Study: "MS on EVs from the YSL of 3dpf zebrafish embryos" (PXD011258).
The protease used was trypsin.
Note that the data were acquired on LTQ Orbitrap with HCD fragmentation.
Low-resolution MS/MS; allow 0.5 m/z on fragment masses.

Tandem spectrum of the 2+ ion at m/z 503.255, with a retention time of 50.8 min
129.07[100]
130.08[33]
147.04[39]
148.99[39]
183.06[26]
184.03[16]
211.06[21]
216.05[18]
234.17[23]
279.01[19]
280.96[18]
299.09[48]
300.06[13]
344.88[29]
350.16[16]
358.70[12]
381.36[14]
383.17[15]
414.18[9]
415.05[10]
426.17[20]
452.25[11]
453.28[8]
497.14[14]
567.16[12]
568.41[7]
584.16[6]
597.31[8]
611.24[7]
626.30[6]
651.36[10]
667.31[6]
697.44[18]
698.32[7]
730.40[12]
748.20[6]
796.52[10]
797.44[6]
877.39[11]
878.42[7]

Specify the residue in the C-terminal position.
That is lysine (K).

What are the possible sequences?
KFYDAFSK 0.99

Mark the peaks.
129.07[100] [y1-H2O]
130.08[33] [?]
147.04[39] [y1]
148.99[39] [?]
183.06[26] [?]
184.03[16] [?]
211.06[21] [?]
216.05[18] [y2-H2O]
234.17[23] [y2]
279.01[19] [?]
280.96[18] [?]
299.09[48] [?]
300.06[13] [?]
344.88[29] [?]
350.16[16] [?]
358.70[12] [?]
381.36[14] [y3]
383.17[15] [?]
414.18[9] [?]
415.05[10] [?]
426.17[20] [?]
452.25[11] [y4]
453.28[8] [?]
497.14[14] [?]
567.16[12] [y5]
568.41[7] [?]
584.16[6] [?]
597.31[8] [a5]
611.24[7] [?]
626.30[6] [?]
651.36[10] [?]
667.31[6] [?]
697.44[18] [?]
698.32[7] [?]
730.40[12] [y6]
748.20[6] [?]
796.52[10] [?]
797.44[6] [?]
877.39[11] [y7]
878.42[7] [y7 13C]

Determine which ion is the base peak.
m/z 129.07: y1-H2O, the last residue (K), charge 1+ after loss of water.

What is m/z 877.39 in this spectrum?
That peak, m/z 877.39, is y7: the last 7 residues (FYDAFSK), charge 1+.